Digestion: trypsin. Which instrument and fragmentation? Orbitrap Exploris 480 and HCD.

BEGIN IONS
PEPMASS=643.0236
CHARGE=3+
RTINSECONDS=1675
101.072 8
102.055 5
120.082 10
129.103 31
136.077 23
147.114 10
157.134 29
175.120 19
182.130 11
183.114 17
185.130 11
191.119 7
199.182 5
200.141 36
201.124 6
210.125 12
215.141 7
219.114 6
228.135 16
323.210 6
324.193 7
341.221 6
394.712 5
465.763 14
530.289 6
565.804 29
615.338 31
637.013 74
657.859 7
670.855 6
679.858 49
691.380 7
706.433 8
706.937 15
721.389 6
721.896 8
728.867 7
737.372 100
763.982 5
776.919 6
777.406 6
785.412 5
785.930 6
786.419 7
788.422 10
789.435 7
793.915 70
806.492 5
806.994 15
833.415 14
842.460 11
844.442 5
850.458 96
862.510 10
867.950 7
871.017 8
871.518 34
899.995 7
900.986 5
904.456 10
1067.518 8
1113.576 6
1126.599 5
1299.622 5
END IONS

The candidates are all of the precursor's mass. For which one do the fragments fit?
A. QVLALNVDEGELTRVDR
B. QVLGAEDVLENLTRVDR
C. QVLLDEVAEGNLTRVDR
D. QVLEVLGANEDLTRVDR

Option C: QVLLDEVAEGNLTRVDR. Count of matched b and y ions: 6 for A, 6 for B, 12 for C and 7 for D.

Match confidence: strong
Assigned peaks: 175.120 -> y1+; 465.763 -> y8++; 530.289 -> y9++; 565.804 -> y10++; 615.338 -> y11++; 679.858 -> y12++; 737.372 -> y13++; 793.915 -> y14++; 850.458 -> y15++; 899.995 -> y16++; 228.135 -> b2+; 341.221 -> b3+; 1113.576 -> y10-NH3+; 670.855 -> y12-H2O++; 728.867 -> y13-NH3++; 210.125 -> b2-H2O+; 323.210 -> b3-H2O+; 324.193 -> b3-NH3+; 101.072 -> a1+; 200.141 -> a2+; 637.013 -> prec-H2O+++; 215.141 -> int(LT); 102.055 -> imm. E